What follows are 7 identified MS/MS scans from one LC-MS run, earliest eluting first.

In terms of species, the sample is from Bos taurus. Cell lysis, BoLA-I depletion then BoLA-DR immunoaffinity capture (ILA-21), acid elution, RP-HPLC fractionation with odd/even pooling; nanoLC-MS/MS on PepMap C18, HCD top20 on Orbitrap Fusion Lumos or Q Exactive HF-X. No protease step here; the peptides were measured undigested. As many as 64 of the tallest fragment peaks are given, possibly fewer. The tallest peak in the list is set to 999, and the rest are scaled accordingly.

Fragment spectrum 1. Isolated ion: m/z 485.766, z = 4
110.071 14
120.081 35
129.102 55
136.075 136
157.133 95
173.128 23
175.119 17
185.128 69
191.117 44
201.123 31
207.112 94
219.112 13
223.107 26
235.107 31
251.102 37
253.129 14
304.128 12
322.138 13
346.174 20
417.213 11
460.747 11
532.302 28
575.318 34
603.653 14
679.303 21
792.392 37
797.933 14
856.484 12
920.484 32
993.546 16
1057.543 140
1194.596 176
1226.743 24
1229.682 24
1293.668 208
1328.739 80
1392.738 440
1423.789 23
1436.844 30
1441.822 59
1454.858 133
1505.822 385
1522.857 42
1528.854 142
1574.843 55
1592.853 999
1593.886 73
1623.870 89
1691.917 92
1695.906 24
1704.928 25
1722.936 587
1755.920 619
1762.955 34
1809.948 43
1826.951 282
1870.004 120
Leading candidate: IAYSIVVHHKIEM[Oxidation]LDR
Probability correct: 99%
Explained peaks: 110.071: imm H; 136.075: imm Y; 157.133: a2; 173.128: int. SI-CO; 175.119: y1; 185.128: b2; 201.123: int. SI; 207.112: int. AY-CO; 223.107: int. YS-CO; 235.107: int. AY; 251.102: int. YS; 304.128: int. AYS-H2O; 322.138: int. AYS; 417.213: b4-H2O; 460.747: y7++; 679.303: y5; 792.392: y6; 856.484: y7-CH4SO; 920.484: y7; 993.546: y8-CH4SO; 1057.543: y8; 1194.596: y9; 1293.668: y10; 1328.739: y11-CH4SO; 1392.738: y11; 1441.822: y12-CH4SO; 1505.822: y12; 1528.854: y13-CH4SO; 1574.843: y13-H2O; 1592.853: y13; 1691.917: y14-CH4SO; 1755.920: y14; 1762.955: y15-CH4SO; 1826.951: y15

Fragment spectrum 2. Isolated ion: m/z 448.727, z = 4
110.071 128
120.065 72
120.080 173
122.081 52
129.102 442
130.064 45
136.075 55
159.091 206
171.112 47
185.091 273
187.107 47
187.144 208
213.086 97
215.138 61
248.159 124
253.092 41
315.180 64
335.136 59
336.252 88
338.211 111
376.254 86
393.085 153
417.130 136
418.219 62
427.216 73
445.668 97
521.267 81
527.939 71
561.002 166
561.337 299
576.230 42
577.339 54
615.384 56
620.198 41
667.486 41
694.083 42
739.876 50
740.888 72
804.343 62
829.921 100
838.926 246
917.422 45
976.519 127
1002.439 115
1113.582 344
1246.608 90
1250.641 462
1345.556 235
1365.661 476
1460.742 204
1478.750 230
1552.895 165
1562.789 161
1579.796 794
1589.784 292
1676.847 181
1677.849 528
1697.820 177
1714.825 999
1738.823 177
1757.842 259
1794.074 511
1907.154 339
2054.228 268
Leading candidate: DPTLDHHWDLWKKT
Probability correct: 99%
Explained peaks: 110.071: imm H; 120.065: y1; 159.091: imm W; 185.091: a2; 187.144: int. TL-CO; 213.086: b2; 215.138: int. TL; 248.159: y2; 253.092: int. DH; 315.180: int. WK; 338.211: y5++; 376.254: y3; 427.216: b4; 576.230: int. DHHW; 739.876: y11++; 829.921: y13-H2O++; 838.926: y13++; 976.519: y7; 1002.439: b8; 1113.582: y8; 1250.641: y9; 1365.661: y10; 1460.742: y11-H2O; 1478.750: y11; 1579.796: y12; 1676.847: y13

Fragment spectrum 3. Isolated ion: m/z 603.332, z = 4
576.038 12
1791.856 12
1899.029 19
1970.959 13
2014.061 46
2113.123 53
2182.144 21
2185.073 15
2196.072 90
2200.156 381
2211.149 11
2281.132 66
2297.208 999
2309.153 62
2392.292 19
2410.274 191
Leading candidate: LPSVDAQKLYTFRVRSRYNP
Probability correct: 90%
Explained peaks: 1899.029: y15; 2014.061: y16; 2113.123: y17; 2182.144: y18-H2O; 2200.156: y18; 2297.208: y19

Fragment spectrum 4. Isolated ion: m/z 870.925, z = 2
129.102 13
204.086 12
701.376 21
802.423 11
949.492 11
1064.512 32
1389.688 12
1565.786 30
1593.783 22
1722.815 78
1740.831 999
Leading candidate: NMRSVITFDKGGTWE
Probability correct: 90%
Explained peaks: 701.376: b6; 802.423: b7; 949.492: b8; 1064.512: b9; 1389.688: b13-H2O; 1565.786: a14; 1593.783: b14; 1740.831: prec

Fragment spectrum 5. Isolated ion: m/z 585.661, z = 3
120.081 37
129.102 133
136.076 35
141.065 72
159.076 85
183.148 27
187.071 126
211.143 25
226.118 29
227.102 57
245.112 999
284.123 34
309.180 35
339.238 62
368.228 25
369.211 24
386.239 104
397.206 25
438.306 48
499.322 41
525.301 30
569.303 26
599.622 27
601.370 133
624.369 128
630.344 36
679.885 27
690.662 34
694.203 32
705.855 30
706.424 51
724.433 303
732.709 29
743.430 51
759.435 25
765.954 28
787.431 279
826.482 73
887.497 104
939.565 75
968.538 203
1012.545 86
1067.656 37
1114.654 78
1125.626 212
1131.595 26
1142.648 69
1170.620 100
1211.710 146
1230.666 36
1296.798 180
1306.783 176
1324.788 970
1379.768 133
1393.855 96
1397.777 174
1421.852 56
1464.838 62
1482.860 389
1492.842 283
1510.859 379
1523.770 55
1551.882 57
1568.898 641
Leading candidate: ADPLKVYPQLKGSLPE
Probability correct: 99%
Explained peaks: 136.076: imm Y; 159.076: a2; 183.148: int. PL-CO; 187.071: b2; 211.143: int. PL; 226.118: int. PQ; 227.102: y2-H2O; 245.112: y2; 284.123: b3; 339.238: int. PLK; 369.211: a4; 386.239: int. LKGS; 397.206: b4; 438.306: int. PLKV; 525.301: b5; 601.370: int. PLKVY; 624.369: b6; 630.344: y6; 679.885: y12++; 743.430: y7; 759.435: a7; 787.431: b7; 968.538: y9; 1012.545: b9; 1125.626: b10; 1131.595: y10; 1230.666: y11; 1379.768: b13-H2O; 1397.777: b13; 1482.860: a14; 1492.842: b14-H2O; 1510.859: b14; 1551.882: y14-NH3; 1568.898: y14

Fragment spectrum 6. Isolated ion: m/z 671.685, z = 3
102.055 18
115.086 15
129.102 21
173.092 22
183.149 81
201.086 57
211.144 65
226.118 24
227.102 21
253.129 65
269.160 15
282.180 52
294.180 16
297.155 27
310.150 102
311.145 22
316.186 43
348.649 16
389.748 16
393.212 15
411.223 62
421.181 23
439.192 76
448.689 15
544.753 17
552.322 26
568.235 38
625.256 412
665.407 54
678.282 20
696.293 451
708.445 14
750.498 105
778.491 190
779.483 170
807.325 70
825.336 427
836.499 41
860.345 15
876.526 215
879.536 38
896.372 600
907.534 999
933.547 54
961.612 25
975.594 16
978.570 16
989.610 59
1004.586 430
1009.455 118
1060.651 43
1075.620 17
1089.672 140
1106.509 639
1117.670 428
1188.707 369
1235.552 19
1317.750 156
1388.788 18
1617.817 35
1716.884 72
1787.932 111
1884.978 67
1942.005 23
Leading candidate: AGPAVRLIEPLAEAGEEGPH
Probability correct: 99%
Explained peaks: 102.055: imm E; 173.092: int. AE-CO; 183.149: int. PL-CO; 201.086: int. AE; 211.144: int. PL; 226.118: b3; 227.102: int. EP; 253.129: y2; 269.160: a4; 282.180: int. PLA; 297.155: b4; 310.150: y3; 348.649: y7++; 389.748: b8++; 411.223: int. EPLA; 421.181: y4-H2O; 439.192: y4; 448.689: y9++; 544.753: y11-H2O++; 552.322: b6; 568.235: y5; 625.256: y6; 665.407: b7; 678.282: y7-H2O; 696.293: y7; 750.498: a8; 778.491: b8; 807.325: y8-H2O; 825.336: y8; 879.536: a9; 896.372: y9; 907.534: b9; 1004.586: b10; 1009.455: y10; 1089.672: a11; 1106.509: y11; 1117.670: b11; 1188.707: b12; 1235.552: y12; 1317.750: b13; 1388.788: b14; 1617.817: y15; 1716.884: y16; 1787.932: y17; 1884.978: y18; 1942.005: y19

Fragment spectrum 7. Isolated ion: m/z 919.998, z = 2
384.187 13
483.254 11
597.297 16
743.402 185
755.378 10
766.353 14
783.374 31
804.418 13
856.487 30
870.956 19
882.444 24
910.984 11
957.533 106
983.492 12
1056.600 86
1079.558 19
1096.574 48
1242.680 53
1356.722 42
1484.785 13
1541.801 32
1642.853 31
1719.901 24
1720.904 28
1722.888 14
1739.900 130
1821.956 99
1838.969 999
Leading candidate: VPTGQNWVTIPREQLT
Probability correct: 99%
Explained peaks: 384.187: int. PTGQ; 483.254: b5; 597.297: b6; 743.402: y6; 755.378: a7; 766.353: b7-NH3; 783.374: b7; 856.487: y7; 882.444: b8; 910.984: prec-H2O++; 957.533: y8; 983.492: b9; 1056.600: y9; 1096.574: b10; 1242.680: y10; 1356.722: y11; 1484.785: y12; 1541.801: y13; 1642.853: y14; 1719.901: b15; 1720.904: b15 isotope; 1722.888: y15-NH3; 1739.900: y15; 1838.969: prec